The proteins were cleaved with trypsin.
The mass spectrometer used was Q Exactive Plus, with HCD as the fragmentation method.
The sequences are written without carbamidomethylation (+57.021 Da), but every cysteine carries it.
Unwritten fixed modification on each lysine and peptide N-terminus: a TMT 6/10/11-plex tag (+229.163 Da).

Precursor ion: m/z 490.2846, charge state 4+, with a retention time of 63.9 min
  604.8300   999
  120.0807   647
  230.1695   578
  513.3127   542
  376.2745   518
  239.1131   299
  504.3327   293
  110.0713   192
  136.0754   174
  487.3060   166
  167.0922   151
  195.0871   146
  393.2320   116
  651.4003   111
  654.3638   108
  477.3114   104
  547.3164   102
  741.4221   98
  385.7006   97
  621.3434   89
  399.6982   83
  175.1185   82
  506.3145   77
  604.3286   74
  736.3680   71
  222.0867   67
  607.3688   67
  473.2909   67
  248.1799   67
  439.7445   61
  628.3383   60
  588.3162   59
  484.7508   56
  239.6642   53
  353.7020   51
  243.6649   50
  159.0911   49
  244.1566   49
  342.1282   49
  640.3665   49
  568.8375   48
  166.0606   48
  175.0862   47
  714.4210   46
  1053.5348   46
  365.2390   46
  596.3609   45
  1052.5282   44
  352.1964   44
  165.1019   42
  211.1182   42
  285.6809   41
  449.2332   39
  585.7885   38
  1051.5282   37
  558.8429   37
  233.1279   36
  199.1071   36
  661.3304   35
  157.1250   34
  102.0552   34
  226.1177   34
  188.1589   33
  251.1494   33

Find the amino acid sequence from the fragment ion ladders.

Precursor record: m/z 490.2846 | charge 4+ | neutral mass 1957.109 Da.

y-ion series, C-terminus onward, starting at 19.018 (water plus a proton):
y1 376.2745: +357.2567 = K(+229.16)
y2 504.3327: +128.0582 = Q
y3 651.4003: +147.0676 = F
From the last y ion up to MH+: 1306.72 = a gap, left open

b series read N-terminus first; origin at a proton (1.007):
b1 393.2320: +392.2247 = Y with the terminal +229.16
b2 506.3145: +113.0825 = L/I
b3 621.3434: +115.0289 = D
b4 736.3680: +115.0246 = D

Between the cleavages of b 736.3680 and y 651.4003, by the precursor mass: 571.36 = a gap, left open

The steps fix YLDD(571.36 Da)FQK, where a mass stands for residues that they leave open. L stands for leucine or isoleucine, which have the same mass.

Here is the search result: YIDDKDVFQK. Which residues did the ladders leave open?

571.36 Da is K(tmt)DV, whose residues add up to 571.353.
The peptide's calculated mass is 1957.113 Da.

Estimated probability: 99%
Fragment matches: b6^2 = 604.8300; immonium F = 120.0807; intact tag = 230.1695; y1 = 376.2745; y2 = 504.3327; immonium Y = 136.0754; y2-NH3 = 487.3060; b1 = 393.2320; y3 = 651.4003; b7^2 = 654.3638; b5^2 = 547.3164; b3 = 621.3434; b2 = 506.3145; b4 = 736.3680; internal DK = 473.2909; internal DDK = 588.3162; y2-NH3^2 = 244.1566; a1 = 365.2390